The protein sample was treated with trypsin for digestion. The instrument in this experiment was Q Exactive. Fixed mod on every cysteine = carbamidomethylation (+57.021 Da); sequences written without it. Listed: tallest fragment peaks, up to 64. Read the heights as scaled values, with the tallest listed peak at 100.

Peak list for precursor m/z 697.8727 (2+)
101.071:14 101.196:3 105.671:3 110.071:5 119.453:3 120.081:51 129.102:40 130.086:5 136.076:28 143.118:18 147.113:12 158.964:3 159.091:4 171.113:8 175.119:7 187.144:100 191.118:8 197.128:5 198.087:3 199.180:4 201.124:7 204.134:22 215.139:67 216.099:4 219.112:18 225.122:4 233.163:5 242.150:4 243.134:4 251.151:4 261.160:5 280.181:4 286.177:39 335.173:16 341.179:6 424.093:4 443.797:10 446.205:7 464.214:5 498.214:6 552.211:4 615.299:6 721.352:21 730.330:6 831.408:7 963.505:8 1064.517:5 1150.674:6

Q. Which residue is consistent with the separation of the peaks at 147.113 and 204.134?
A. Peak-to-peak difference 57.021; matches glycine (G), residue mass 57.021.

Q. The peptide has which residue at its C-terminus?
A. K, lysine.

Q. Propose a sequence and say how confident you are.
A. TLAFIQGSLEMGK
How sure: secure

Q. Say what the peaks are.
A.
| m/z | ion |
|---|---|
| 187.144 | a2 |
| 215.139 | b2 |
| 120.081 | immonium F |
| 129.102 | y1-H2O |
| 286.177 | b3 |
| 204.134 | y2 |
| 721.352 | y7 |
| 219.112 | internal-AF |
| 335.173 | y3 |
| 101.071 | immonium Q |
| 147.113 | y1 |
| 191.118 | internal-AF-CO |
| 201.124 | internal-SL |
| 446.205 | y4-H2O |
| 831.408 | y8-H2O |
| 233.163 | internal-FI-CO |
| 464.214 | y4 |
| 261.160 | internal-FI |
| 130.086 | y1-NH3 |
| 197.128 | b2-H2O |
| 242.150 | internal-IQ |
| 243.134 | internal-LE |
| 225.122 | internal-LE-H2O |

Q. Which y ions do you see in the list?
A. y1, y2, y3, y4 and y7.

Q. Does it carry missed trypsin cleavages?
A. No missed sites.

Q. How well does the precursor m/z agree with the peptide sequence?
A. Theory gives m/z 697.8710; the error is then +2.4 ppm.

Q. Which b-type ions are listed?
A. b2 and b3.